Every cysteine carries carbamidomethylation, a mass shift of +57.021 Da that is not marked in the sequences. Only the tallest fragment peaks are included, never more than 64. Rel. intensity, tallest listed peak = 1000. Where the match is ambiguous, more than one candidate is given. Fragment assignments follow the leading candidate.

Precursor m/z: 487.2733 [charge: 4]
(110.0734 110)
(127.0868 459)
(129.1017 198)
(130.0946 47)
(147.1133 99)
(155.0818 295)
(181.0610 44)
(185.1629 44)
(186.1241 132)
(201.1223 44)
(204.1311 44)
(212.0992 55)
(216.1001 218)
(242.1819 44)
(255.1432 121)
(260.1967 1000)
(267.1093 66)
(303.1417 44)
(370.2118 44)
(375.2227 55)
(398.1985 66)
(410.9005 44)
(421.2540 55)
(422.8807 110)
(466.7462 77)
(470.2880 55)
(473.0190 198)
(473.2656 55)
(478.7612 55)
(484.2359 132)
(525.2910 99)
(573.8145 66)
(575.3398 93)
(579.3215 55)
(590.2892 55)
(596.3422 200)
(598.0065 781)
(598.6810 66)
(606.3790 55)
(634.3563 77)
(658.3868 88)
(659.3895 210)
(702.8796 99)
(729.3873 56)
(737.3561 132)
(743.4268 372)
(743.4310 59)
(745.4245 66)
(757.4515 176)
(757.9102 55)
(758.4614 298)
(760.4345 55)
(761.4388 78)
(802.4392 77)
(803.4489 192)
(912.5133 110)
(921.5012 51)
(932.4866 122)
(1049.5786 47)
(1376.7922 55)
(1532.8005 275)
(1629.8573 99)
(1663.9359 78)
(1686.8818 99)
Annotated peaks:
147.11  y1
260.20  y2
375.22  y3
575.34  y5
743.43  y7
596.34  y11++
1376.79  y13
1663.94  y16
598.01  y18+++
473.02  y19++++
155.08  b2
212.10  b3
1686.88  b18
129.10  y1-H2O
525.29  b12-NH3++
127.09  a2
186.12  int GK
201.12  int SI
216.10  int GAS
110.07  immonium H
473.27  y19++++ isotope
Peptide candidates:
- GPGASSIGKPTLHPATVDLK (99%)
Modifications: none | Molecular formula: C86H144N24O27 | Theoretical neutral mass: 1945.0633 Da | Explained intensity: 52% | Backbone bonds with an ion: 11 of 19 | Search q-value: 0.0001 | Protein match: Pyrophosphate--fructose 6-phosphate 1-phosphotransferase subunit alpha (PFP-ALPHA, A0A2R6PZ72) | Position in protein: 496-515 | Species: Actinidia chinensis | Measured neutral mass: 1945.064 Da | Order not shown by the fragments: S5-I7, G8-K9, P10-H13, P14-A15, T16-V17

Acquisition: Organism(s): Actinidia chinensis. Sample conditions: material: extracellular vesicles from pollen; treatment: germinated pollen; medium: germination medium (10% sucrose, boric acid, calcium nitrate). Protease: trypsin. The instrument was TripleTOF 6600.